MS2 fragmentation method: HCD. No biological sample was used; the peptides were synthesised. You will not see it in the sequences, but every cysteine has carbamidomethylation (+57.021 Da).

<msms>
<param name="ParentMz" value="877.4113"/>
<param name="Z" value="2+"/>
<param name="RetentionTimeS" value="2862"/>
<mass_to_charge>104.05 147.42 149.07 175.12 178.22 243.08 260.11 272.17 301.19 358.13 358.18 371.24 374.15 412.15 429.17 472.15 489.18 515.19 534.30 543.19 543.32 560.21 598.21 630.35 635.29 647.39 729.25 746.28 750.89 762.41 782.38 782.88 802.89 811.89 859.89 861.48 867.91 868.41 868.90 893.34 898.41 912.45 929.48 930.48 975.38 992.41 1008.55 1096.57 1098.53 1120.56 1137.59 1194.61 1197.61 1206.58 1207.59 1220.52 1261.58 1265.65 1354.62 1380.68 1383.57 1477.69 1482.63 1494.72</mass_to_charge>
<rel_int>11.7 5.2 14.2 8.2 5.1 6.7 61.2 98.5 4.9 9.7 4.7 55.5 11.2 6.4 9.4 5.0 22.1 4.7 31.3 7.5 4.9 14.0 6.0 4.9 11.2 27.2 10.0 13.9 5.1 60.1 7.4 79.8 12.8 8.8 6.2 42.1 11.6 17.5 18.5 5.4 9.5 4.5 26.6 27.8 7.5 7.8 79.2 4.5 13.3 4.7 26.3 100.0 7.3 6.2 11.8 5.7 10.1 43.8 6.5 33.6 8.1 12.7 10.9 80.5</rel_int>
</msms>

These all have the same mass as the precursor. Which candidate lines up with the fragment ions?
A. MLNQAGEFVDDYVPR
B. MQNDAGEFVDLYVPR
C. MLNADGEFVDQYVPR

B
b and y ions matched to peaks: 8 for A, 23 for B and 8 for C.

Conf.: 99%
Peak annotations: y_1 (175.12), y_2 (272.17), y_3 (371.24), y_4 (534.30), y_5 (647.39), y_6 (762.41), y_7 (861.48), y_8 (1008.55), y_9 (1137.59), y_10 (1194.61), y_11 (1265.65), y_12 (1380.68), y_13 (1494.72), y_14++ (811.89), b_2 (260.11), b_3 (374.15), b_4 (489.18), b_5 (560.21), b_7 (746.28), b_8 (893.34), b_9 (992.41), b_11 (1220.52), b_12 (1383.57), y_5-NH3 (630.35), y_9-NH3 (1120.56), y_13-NH3 (1477.69), y_14-H2O++ (802.89), b_2-NH3 (243.08), b_4-NH3 (472.15), b_5-NH3 (543.19), b_7-NH3 (729.25), b_9-NH3 (975.38), precursor-H2O++ (868.41), precursor-NH3++ (868.90), internal QND (358.13), internal QNDA (429.17), immonium M (104.05)